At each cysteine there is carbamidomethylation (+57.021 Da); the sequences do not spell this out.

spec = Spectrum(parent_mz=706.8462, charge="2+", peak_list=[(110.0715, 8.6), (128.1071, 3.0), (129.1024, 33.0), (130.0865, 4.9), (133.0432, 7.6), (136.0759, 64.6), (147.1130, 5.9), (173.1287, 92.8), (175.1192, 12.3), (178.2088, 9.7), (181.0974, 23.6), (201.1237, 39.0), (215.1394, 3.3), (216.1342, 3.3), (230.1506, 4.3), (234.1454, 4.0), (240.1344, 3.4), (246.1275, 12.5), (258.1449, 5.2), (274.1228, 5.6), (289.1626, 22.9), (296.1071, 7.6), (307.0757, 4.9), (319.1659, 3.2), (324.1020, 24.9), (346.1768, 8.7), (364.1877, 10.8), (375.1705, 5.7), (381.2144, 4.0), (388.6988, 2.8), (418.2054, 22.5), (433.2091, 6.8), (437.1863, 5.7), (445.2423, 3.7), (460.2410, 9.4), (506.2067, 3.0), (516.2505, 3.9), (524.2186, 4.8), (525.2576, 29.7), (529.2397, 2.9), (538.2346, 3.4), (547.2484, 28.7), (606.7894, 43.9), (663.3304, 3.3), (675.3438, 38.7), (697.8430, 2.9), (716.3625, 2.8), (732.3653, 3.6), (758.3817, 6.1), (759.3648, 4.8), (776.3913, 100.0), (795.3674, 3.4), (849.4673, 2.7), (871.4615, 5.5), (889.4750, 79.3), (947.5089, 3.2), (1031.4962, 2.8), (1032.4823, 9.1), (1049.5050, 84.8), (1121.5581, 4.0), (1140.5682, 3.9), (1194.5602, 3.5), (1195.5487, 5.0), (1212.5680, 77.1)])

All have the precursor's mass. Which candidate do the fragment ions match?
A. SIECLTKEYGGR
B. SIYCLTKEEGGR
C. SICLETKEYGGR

Option B: SIYCLTKEEGGR. Matching the b and y ions to the spectrum gives 6 for A, 17 for B and 6 for C.

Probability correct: 99%
Fragment matches: 133.04 is Imm-C(cam); 136.08 is Imm-Y; 173.13 is a2; 175.12 is y1; 201.12 is b2; 215.14 is int(LT); 230.15 is int(TK); 240.13 is int(KE-H2O); 246.13 is int(CL-CO); 258.14 is int(KE); 274.12 is int(CL); 289.16 is y3; 296.11 is int(YC-CO); 324.10 is int(YC); 346.18 is b3-H2O; 364.19 is b3; 375.17 is int(CLT); 388.70 is y7^2; 418.21 is y4; 437.19 is int(IYC); 445.24 is y8^2; 506.21 is b4-H2O; 516.25 is y9-H2O^2; 524.22 is b4; 525.26 is y9^2; 529.24 is y5-H2O; 538.23 is int(YCLT); 547.25 is y5; 606.79 is y10^2; 663.33 is y11^2; 675.34 is y6; 697.84 is prec-H2O^2; 758.38 is y7-H2O; 759.36 is y7-NH3; 776.39 is y7; 871.46 is y8-H2O; 889.48 is y8; 1031.50 is y9-H2O; 1032.48 is y9-NH3; 1049.51 is y9; 1194.56 is y10-H2O; 1195.55 is y10-NH3; 1212.57 is y10